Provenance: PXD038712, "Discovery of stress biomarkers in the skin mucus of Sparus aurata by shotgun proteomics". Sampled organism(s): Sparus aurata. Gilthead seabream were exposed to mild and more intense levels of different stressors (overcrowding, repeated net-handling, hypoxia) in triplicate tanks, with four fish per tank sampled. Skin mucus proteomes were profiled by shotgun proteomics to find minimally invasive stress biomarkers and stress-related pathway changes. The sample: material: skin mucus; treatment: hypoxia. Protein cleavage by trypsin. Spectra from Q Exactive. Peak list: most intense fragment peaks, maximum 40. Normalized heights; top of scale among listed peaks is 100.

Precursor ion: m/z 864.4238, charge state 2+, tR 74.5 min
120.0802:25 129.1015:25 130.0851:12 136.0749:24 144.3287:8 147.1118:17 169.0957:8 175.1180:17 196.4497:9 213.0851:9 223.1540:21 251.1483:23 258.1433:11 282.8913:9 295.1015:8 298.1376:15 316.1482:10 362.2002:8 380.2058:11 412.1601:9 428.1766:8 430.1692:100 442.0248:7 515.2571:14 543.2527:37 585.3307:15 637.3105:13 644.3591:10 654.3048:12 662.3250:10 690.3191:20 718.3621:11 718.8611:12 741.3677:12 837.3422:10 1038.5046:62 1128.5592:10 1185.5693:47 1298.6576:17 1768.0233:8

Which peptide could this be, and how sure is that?
YEHIFPTSVEYSQK
Confidence: very likely, 90%

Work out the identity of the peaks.
imm. F (120.0802) | y1-H2O (129.1015) | y1-NH3 (130.0851) | imm. Y (136.0749) | y1 (147.1118) | int. HI-CO (223.1540) | int. HI (251.1483) | y2-NH3 (258.1433) | int. SVE-H2O (298.1376) | int. SVE (316.1482) | y3 (362.2002) | b3-H2O (412.1601) | b3 (430.1692) | a4 (515.2571) | b4 (543.2527) | y5 (654.3048) | a5 (662.3250) | b5 (690.3191) | y12(2+) (718.3621) | y12(2+) iso1 (718.8611) | y9 (1038.5046) | y10 (1185.5693) | y11 (1298.6576)

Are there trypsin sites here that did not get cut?
Missed sites: 0.

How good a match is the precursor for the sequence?
theoretical_mz=864.4174; error=+7.4 ppm.